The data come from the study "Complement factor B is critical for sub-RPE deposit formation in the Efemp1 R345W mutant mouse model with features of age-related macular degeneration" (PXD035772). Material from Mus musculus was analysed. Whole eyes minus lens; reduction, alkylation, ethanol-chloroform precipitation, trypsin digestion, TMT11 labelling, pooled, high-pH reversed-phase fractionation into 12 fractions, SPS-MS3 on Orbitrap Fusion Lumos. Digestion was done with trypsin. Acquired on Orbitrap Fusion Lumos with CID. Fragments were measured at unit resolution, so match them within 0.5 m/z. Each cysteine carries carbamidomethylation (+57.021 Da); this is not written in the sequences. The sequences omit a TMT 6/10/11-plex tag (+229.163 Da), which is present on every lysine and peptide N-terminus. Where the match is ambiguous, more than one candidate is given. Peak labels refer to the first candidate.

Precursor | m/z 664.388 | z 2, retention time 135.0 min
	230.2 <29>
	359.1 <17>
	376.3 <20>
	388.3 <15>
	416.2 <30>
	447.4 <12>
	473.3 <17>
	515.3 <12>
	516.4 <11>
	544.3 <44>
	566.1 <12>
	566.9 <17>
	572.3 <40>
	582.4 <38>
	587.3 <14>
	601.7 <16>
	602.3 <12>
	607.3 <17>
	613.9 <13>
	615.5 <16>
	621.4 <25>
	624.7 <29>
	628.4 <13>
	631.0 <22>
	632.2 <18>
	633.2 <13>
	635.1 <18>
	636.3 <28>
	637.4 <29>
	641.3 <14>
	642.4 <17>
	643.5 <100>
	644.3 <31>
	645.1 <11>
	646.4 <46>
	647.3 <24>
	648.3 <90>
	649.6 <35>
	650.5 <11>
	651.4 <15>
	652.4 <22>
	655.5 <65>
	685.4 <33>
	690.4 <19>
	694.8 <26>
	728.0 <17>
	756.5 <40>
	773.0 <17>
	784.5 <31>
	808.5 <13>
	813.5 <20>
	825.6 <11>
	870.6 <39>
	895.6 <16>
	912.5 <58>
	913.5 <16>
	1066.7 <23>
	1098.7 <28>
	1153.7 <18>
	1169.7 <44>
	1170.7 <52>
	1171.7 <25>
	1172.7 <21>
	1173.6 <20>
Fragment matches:
515.3: y5
572.3: y6
685.4: y7
784.5: y8
912.5: y9
416.2: b1
544.3: b2
643.5: b3
756.5: b4
813.5: b5
870.6: b6
1066.7: b8
1153.7: b9
388.3: a1
655.5: precursor-H2O 2+
644.3: b3 isotope
913.5: y9 isotope
Possible sequences:
* WQVLGGPVSR [0.99]
Formula: C58[13C]4H99N16[15N]O15; Monoisotopic mass: 1326.7611 Da; Bond coverage: 8 of 9; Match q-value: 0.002; Protein: Melanocyte protein PMEL (Pmel, Q60696); Specificity: one end was not made by the enzyme; Order taken from the database: P7-V8